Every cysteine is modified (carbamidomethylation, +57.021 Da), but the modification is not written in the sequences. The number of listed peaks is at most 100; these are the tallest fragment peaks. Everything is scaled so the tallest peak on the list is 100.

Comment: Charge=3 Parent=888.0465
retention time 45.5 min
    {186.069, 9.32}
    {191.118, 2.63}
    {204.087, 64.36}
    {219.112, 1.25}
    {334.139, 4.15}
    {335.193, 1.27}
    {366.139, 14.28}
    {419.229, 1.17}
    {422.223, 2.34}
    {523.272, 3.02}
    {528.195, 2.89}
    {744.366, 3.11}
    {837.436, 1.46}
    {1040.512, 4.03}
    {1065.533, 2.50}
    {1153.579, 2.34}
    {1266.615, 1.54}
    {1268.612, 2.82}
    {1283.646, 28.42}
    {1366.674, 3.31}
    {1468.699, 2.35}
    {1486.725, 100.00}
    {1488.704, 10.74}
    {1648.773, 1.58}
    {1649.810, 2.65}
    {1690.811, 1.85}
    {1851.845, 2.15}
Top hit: AFDISN[Glycan:HexNAc2Hex6]LTSSTK, probability 0.90
PTMs: an N-glycan of composition HexNAc2Hex6 on N6
Chemical formula: C107H176N16O61
Share of listed intensity explained: 83%
Cleavages seen: 6 of 11
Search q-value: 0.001
From protein: Pyrroloquinoline quinone-dependent pyranose dehydrogenase beta-propeller domain-containing protein (SMACR_09305, A0A8S8ZWW0)
Residues: 189-200
Observed mass: 2661.118 Da
Order not shown by the fragments: A1-F2, S5-L7, S10-K12
Fragment ions: a2 at 191.118, HexNAc oxonium at 204.087, b2 at 219.112, b3 at 334.139, y3 at 335.193, HexHexNAc oxonium at 366.139, y4 at 422.223, y5 at 523.272, Hex2HexNAc oxonium at 528.195, y8 at 837.436, y10 at 1065.533, Y0 at 1283.646, Y1 at 1486.725, Y3 at 1851.845

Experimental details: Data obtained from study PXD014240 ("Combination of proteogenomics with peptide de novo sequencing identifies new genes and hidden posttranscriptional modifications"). Source species: Sordaria macrospora. Sample conditions: strain: R19027 (wild type); genotype: wild type; genome: PRJNA391581; material: mycelium; time: 7 days; medium: BMM liquid medium; method: trypsin digestion, pH 8. Protease: trypsin.